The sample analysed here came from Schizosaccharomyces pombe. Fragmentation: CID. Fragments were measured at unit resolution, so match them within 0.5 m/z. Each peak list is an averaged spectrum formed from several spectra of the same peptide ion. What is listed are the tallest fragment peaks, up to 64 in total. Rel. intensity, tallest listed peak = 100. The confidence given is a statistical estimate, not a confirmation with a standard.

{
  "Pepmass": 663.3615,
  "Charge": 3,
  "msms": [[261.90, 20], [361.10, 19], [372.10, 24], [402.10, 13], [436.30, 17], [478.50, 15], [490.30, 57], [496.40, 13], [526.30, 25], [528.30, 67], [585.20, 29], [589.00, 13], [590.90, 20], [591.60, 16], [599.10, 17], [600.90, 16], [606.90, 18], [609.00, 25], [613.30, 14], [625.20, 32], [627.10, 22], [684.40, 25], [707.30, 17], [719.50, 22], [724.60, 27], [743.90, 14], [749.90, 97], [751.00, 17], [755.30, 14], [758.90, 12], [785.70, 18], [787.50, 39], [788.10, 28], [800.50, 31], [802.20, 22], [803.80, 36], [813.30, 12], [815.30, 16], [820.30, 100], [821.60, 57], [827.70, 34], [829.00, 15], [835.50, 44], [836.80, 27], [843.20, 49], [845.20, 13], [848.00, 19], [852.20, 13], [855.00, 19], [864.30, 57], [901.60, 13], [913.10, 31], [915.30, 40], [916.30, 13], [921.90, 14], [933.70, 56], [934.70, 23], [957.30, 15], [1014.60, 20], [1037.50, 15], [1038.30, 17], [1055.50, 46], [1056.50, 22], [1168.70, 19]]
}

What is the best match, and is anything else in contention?
WNALGTSLLVLTQTEVDK (confident)

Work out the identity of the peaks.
{"y7": 820.30, "b14(2+)": 749.90, "b10(2+)": 528.30, "b16(2+)": 864.30, "y4": 490.30, "y8": 933.70, "b8": 843.20, "b10": 1055.50, "b6-H2O": 625.20, "b3": 372.10, "y8 13C": 934.70, "b10 13C": 1056.50, "y2": 261.90, "y3": 361.10, "b16-H2O(2+)": 855.00, "b11": 1168.70, "b10-H2O": 1037.50, "b17(2+)": 921.90, "y17(2+)": 901.60}

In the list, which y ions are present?
y2, y3, y4, y7, y8 and y17.

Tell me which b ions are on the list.
b3, b8, b10, b11, b14, b16 and b17.

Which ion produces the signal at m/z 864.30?
The peak at m/z 864.30 comes from b16(2+), that is, the first 16 residues (WNALGTSLLVLTQTEV), charge 2+.

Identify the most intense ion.
What appears at m/z 820.30 is y7, namely the last 7 residues (TQTEVDK), charge 1+.